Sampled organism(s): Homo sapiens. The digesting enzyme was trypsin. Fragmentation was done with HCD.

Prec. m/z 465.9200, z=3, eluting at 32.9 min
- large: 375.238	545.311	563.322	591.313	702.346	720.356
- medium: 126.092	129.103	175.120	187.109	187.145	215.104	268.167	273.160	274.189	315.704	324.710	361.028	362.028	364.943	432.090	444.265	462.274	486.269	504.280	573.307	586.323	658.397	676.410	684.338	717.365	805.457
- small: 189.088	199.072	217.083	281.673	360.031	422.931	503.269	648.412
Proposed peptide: [Acetyl]-KYKTIESETVR
Conf.: 80%
Close rivals: KYK[Acetyl]TIESETVR, 10%
Species: Homo sapiens
Observed mass: 1394.738 Da
Annotation under the best match:
ion	m/z
y(1)	175.120
internal ES-CO	189.088
internal ES-H2O	199.072
internal ES	217.083
b(4)-H2O++	273.160
y(2)	274.189
y(3)	375.238
b(3)-H2O	444.265
b(3)	462.274
y(4)-H2O	486.269
y(4)	504.280
b(4)-H2O	545.311
b(4)	563.322
y(5)-H2O	573.307
y(5)	591.313
a(5)	648.412
b(5)-H2O	658.397
b(5)	676.410
y(6)-H2O	702.346
y(6)	720.356
b(6)	805.457